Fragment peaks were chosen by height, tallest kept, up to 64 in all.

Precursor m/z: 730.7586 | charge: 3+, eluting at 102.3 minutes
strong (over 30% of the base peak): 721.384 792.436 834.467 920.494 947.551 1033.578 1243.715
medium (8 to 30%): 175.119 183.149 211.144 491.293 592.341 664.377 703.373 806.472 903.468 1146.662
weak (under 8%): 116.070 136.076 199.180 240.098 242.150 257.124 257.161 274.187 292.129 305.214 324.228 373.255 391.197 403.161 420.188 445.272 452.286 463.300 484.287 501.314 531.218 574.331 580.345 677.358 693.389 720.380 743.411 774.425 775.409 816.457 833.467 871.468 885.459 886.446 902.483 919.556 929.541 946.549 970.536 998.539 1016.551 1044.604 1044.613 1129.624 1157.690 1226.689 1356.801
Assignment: (tmtpro)-WTELLPLIQQYQVVR - 99%
Calculated monoisotopic mass: 2189.2533 Da
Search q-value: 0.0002
From protein: Ribonuclease inhibitor (Rnh1, P29315)
Residues: 15-29
Order taken from the database: none
Annotation: imm. Y = 136.076, y1 = 175.119, internal LP-CO = 183.149, internal LP = 211.144, internal IQ = 242.150, internal QQ = 257.124, y2-NH3 = 257.161, y2 = 274.187, internal QY = 292.129, intact tag = 305.214, internal LLP = 324.228, y3 = 373.255, internal YQV = 391.197, internal QQY = 420.188, internal PLIQ = 452.286, a1 = 463.300, y4-NH3 = 484.287, b1 = 491.293, y4 = 501.314, b2-H2O = 574.331, internal PLIQQ = 580.345, b2 = 592.341, y5 = 664.377, a3 = 693.389, b3-H2O = 703.373, b3 = 721.384, internal PLIQQY = 743.411, y6-NH3 = 775.409, y6 = 792.436, a4 = 806.472, b4-H2O = 816.457, b4 = 834.467, y7-NH3 = 903.468, a5 = 919.556, y7 = 920.494, b5-H2O = 929.541, b5 = 947.551, y8-NH3 = 1016.551, y8 = 1033.578, b6 = 1044.604, y9 = 1146.662, b7 = 1157.690, y10-NH3 = 1226.689, y10 = 1243.715, y11 = 1356.801

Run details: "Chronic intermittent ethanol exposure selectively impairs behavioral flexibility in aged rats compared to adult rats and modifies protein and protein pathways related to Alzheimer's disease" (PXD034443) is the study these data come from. Organism: Rattus norvegicus. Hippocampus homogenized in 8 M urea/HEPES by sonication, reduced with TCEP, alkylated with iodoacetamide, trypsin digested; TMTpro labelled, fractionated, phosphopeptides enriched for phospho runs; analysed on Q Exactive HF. The sample: material: hippocampus; time: young adult (8 weeks old at start); tmt mix: ethanol gavage and water gavage rats; fraction: 23. Digestion of the proteins employed trypsin. Which instrument? Q Exactive HF.